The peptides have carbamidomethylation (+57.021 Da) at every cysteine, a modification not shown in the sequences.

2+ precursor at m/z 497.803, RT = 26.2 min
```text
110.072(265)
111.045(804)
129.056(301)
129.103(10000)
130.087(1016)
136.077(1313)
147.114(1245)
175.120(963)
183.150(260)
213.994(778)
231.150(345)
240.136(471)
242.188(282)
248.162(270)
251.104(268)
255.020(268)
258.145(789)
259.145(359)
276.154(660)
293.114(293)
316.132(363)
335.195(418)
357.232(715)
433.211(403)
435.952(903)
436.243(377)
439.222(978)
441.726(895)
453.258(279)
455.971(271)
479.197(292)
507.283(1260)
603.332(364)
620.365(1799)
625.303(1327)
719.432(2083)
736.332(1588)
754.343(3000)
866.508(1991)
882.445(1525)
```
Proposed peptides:
1. KFVIATSTK	high
Mods: none
Chemical formula: C46H79N11O13
Calculated monoisotopic mass: 993.5859 Da
Matched intensity: 52%
Backbone bonds with an ion: 8 of 8
Protein's organism: Homo sapiens
Assigned peaks:
* 129.103 = y1-H2O
* 130.087 = y1-NH3
* 147.114 = y1
* 248.162 = y2
* 259.145 = b2-NH3
* 335.195 = y3
* 357.232 = b3-H2O
* 436.243 = y4
* 507.283 = y5
* 603.332 = y6-NH3
* 620.365 = y6
* 719.432 = y7
* 866.508 = y8

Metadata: The specimen is from Homo sapiens. The method of fragmentation was HCD.